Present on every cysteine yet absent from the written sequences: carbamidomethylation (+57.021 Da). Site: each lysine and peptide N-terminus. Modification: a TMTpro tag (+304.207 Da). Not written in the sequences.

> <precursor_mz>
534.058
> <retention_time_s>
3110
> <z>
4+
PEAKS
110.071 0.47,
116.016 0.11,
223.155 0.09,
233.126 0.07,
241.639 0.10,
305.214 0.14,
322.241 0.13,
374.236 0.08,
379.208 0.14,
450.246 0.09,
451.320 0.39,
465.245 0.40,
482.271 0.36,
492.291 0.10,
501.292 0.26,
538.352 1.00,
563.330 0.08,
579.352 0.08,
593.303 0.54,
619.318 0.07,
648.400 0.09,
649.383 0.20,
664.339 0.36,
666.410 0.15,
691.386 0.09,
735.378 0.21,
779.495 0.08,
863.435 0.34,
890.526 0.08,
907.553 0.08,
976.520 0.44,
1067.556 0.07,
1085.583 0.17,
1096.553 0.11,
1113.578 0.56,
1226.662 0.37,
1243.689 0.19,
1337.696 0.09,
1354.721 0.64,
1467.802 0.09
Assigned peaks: 451.320: y(1) | 538.352: y(2) | 666.410: y(3) | 779.495: y(4) | 907.553: y(5) | 579.352: y(7)²⁺ | 465.245: b(1) | 593.303: b(2) | 664.339: b(3) | 735.378: b(4) | 863.435: b(5) | 976.520: b(6) | 1113.578: b(7) | 1226.662: b(8) | 1354.721: b(9) | 1467.802: b(10) | 648.400: y(3)-H2O | 649.383: y(3)-NH3 | 890.526: y(5)-NH3 | 1096.553: b(7)-NH3 | 1337.696: b(9)-NH3 | 1085.583: a(7) | 379.208: int QLH | 450.246: int AQLH | 492.291: int QLHL | 110.071: Imm-H | 305.214: intact tag
Assignment: CQAAQLHLQLQSK - high, 99%
PTMs: only the fixed ones
Monoisotopic mass: 2132.2021 Da
Backbone bonds with an ion: 12 of 12
Organism: Rattus norvegicus
Specificity: one end was not made by the enzyme

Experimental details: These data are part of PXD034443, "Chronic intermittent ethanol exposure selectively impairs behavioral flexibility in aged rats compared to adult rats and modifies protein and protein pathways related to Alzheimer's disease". The sample was sourced from Rattus norvegicus. Sample details: material: hippocampus; time: aged (70 weeks old at start); tmt mix: ethanol gavage and water gavage rats; fraction: 10. Cleaved with trypsin. Analysis was carried out on Q Exactive HF.